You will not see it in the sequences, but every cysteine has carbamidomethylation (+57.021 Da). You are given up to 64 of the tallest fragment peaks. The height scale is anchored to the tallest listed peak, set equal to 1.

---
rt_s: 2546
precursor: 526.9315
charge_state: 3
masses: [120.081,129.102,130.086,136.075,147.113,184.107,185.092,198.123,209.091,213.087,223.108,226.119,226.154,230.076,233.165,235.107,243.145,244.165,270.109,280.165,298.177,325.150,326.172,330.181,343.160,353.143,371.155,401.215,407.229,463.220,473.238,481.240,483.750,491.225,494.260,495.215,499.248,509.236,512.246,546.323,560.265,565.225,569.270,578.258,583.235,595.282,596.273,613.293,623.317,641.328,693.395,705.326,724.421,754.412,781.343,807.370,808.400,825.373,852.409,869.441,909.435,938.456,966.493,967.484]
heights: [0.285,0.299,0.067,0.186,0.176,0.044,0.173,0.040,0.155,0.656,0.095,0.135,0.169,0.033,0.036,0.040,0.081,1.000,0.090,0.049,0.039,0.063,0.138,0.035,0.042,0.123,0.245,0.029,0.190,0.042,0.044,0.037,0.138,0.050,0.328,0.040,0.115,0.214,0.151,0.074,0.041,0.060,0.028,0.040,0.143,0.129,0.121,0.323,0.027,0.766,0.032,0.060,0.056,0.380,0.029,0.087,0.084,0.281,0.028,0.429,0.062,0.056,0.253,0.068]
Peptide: NKPDGTPDIFSYPK
Conf.: 0.99
Runners-up: none close
Elemental formula: C72H107N17O23 | Theoretical neutral mass: 1577.7726 Da | Error: +0.1 ppm | Intensity explained: 80% | Backbone bonds with an ion: 10 of 13 | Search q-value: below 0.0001 | Stretches of unproven order: N1-K2, P3-G5
Labelled peaks: 120.081 -> imm F; 129.102 -> y1-H2O; 130.086 -> y1-NH3; 136.075 -> imm Y; 147.113 -> y1; 185.092 -> internal-PD-CO; 213.087 -> internal-PD; 226.119 -> b2-NH3; 226.154 -> y2-H2O; 235.107 -> internal-FS; 243.145 -> b2; 244.165 -> y2; 270.109 -> internal-PDG; 326.172 -> internal-PDI; 371.155 -> internal-PDGT; 407.229 -> y3; 463.220 -> internal-DIFS; 473.238 -> internal-PDIF; 483.750 -> y8(2+); 494.260 -> y4; 495.215 -> b5-NH3; 512.246 -> b5; 583.235 -> internal-PDGTPD; 595.282 -> b6-H2O; 596.273 -> b6-NH3; 613.293 -> b6; 623.317 -> y5-H2O; 641.328 -> y5; 754.412 -> y6; 825.373 -> b8; 852.409 -> y7-NH3; 869.441 -> y7; 938.456 -> b9; 966.493 -> y8

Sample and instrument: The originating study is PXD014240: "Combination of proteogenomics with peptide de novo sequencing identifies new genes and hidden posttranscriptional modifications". Sample origin: Sordaria macrospora. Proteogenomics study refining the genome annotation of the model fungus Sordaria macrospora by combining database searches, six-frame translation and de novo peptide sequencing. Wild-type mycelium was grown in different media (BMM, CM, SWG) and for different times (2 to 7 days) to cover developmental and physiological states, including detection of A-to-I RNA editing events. Enzyme used for proteolysis: trypsin.